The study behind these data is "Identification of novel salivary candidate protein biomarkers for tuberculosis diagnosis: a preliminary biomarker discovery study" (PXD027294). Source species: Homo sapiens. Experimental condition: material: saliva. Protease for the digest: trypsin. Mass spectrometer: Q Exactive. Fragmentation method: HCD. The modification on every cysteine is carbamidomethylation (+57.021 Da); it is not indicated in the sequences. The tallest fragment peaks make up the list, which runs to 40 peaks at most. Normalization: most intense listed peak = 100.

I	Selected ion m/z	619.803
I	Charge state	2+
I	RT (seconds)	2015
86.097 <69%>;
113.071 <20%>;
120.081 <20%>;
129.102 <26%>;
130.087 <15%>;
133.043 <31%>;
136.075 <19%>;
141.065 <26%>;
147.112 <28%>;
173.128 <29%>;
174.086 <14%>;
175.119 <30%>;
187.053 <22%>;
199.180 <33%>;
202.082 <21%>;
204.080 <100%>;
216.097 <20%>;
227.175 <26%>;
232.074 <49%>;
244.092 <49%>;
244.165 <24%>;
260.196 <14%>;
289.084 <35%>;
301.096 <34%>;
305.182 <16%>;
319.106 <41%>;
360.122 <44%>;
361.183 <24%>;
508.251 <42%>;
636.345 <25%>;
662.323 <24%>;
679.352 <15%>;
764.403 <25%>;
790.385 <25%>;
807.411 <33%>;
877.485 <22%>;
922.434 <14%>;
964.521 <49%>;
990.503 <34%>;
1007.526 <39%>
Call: CASLQK[Carbamyl]FGER (0.45) / CASIQK[Carbamyl]FGER (0.45)
Neutral mass: 1237.591 Da
Explained peaks (top candidate): y1 = 175.119, y3 = 361.183, y4 = 508.251, y5 = 679.352, y6 = 807.411, y8 = 1007.526, b2 = 232.074, b3 = 319.106, y5-NH3 = 662.323, y6-NH3 = 790.385, y8-NH3 = 990.503, b3-H2O = 301.096, a1 = 133.043, a2 = 204.080, Imm-L/I = 86.097, Imm-F = 120.081